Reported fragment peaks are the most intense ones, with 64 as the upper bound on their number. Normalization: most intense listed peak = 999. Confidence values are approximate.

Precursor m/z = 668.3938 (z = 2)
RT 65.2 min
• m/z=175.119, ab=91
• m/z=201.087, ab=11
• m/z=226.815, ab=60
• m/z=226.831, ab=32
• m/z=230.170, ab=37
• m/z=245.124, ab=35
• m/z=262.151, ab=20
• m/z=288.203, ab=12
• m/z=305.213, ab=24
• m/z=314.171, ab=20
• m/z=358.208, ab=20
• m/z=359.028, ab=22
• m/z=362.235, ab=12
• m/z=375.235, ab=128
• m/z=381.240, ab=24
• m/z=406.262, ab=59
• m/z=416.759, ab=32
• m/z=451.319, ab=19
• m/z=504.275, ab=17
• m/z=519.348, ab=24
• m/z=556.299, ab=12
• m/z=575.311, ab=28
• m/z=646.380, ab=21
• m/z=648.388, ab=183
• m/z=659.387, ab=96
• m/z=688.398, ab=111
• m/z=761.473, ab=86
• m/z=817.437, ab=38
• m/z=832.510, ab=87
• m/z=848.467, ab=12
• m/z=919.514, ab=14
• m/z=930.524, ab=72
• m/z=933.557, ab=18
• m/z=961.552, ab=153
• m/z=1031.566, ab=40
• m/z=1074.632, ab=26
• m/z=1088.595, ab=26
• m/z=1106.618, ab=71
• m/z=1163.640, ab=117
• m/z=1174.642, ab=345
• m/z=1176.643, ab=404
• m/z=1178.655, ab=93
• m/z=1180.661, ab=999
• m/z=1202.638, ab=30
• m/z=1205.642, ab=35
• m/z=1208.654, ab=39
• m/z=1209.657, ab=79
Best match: [TMTpro]-TLEIAEISR (prob. 0.99)
Modifications: a TMTpro tag on the N-terminus
Monoisotopic mass: 1334.7730 Da
Mass error: +0.0 ppm
Matched intensity: 34%
Backbone bonds with an ion: 8 of 8
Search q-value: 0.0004
Measured neutral mass: 1334.773 Da
Peak assignments:
b3: 648.388
b6: 961.552
y3: 375.235
y6: 688.398
precursor-H2O++: 659.387
y1: 175.119
b5: 832.510
b4: 761.473
y8: 930.524
b1: 406.262
y7: 817.437
y2-NH3: 245.124
y5: 575.311
b7: 1074.632
b2: 519.348
tag ion: 305.213
y3-NH3: 358.208
int EIA: 314.171
y2: 262.151
a6: 933.557
y4: 504.275

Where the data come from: Protease for the digest: trypsin. Measurements were performed with Orbitrap Fusion Lumos as the instrument.